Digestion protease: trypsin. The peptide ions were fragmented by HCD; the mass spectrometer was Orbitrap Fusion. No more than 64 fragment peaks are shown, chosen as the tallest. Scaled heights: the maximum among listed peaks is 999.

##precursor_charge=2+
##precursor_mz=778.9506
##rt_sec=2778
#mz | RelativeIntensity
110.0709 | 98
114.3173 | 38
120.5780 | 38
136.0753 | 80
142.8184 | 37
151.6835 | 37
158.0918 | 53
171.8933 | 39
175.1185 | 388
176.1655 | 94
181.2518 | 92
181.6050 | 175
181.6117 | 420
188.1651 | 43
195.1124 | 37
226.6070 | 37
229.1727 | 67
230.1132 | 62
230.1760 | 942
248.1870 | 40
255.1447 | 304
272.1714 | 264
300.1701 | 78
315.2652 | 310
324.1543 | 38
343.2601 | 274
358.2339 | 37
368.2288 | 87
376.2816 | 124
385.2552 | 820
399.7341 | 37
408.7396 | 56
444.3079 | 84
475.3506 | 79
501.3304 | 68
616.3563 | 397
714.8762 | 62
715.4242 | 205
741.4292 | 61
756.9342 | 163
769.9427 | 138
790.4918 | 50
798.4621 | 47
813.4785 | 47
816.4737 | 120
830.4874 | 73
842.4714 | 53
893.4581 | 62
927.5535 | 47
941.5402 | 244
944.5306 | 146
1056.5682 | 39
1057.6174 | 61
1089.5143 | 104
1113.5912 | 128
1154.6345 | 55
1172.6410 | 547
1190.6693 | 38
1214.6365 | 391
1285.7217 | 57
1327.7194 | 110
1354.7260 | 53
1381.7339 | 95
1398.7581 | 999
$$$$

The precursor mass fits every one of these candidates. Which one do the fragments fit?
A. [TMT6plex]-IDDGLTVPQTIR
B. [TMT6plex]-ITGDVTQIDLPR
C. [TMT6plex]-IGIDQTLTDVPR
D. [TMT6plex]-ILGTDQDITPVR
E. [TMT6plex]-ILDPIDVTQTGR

[TMT6plex]-ITGDVTQIDLPR, candidate B.

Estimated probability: 0.99
Peaks accounted for: 158.0918 -> y1-NH3 | 175.1185 -> y1 | 230.1132 -> int(TQ) | 255.1447 -> y2-NH3 | 272.1714 -> y2 | 315.2652 -> a1 | 343.2601 -> b1 | 368.2288 -> y3-NH3 | 385.2552 -> y3 | 444.3079 -> b2 | 501.3304 -> b3 | 616.3563 -> b4 | 715.4242 -> b5 | 741.4292 -> y6 | 769.9427 -> parent-H2O²⁺ | 798.4621 -> b6-H2O | 816.4737 -> b6 | 842.4714 -> y7 | 941.5402 -> y8 | 944.5306 -> b7 | 1056.5682 -> y9 | 1057.6174 -> b8 | 1113.5912 -> y10 | 1154.6345 -> b9-H2O | 1172.6410 -> b9 | 1214.6365 -> y11 | 1285.7217 -> b10